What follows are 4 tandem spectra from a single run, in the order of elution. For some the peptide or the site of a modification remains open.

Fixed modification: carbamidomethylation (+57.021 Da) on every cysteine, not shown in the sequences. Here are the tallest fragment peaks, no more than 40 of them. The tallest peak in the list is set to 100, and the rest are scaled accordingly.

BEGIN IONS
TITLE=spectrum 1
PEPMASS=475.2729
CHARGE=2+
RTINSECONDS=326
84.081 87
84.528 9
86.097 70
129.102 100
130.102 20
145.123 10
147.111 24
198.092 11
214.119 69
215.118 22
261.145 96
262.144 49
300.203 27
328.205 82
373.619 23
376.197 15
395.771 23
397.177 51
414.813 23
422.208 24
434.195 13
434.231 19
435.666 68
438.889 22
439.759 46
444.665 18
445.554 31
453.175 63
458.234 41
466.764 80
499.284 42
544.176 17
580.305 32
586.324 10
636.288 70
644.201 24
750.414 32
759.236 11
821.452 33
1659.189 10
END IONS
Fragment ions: none
Likeliest peptide: none found

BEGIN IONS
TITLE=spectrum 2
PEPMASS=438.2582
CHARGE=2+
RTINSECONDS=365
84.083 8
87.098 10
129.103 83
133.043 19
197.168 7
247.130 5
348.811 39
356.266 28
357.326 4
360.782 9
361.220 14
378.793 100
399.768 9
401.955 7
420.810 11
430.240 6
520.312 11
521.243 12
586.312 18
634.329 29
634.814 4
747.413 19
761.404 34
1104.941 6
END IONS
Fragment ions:
imm(C(cam)): 133.043
y3+: 361.220
y4+: 521.243
y5+: 634.329
y6+: 747.413
Likeliest peptide: KILCVSR
Confidence in the match: 90%
Chemical formula: C37H70N12O10S; Precursor mass error: -4.6 ppm; Species: Equus caballus

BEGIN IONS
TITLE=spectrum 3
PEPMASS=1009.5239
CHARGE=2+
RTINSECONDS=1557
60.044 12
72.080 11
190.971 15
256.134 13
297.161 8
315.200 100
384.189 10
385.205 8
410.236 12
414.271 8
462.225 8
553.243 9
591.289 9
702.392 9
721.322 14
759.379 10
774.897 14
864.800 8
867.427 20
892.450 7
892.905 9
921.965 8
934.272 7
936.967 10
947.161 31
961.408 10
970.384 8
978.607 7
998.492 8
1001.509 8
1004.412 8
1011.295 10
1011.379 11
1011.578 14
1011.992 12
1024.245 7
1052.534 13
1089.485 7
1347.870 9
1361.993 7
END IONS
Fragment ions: none
Likeliest peptide: none found

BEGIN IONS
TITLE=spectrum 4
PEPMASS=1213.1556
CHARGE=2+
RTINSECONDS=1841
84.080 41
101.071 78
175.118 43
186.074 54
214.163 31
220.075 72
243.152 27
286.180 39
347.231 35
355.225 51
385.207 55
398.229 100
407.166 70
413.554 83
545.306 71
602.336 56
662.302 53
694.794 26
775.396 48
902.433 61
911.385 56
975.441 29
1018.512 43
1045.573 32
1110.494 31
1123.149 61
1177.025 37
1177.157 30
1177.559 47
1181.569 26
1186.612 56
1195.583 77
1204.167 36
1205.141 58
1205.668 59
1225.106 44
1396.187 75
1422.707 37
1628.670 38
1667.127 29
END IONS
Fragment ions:
imm(Q): 101.071
y1+: 175.118
b7+: 775.396
y10+: 1045.573
p-H2O++: 1204.167
Likeliest peptide: LLQYADALEHLLSTGQGVVLER
Confidence in the match: 60%

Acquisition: Biological source: Equus caballus. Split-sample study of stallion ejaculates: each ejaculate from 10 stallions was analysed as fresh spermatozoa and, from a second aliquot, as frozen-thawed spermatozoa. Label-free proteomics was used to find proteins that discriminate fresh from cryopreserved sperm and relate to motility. Recorded for this sample: material: spermatozoa; method: reversed-phase UHPLC, positive ESI, Q-TOF, auto MS/MS, label-free. Digestion protease: trypsin. Method used for fragmentation: CID.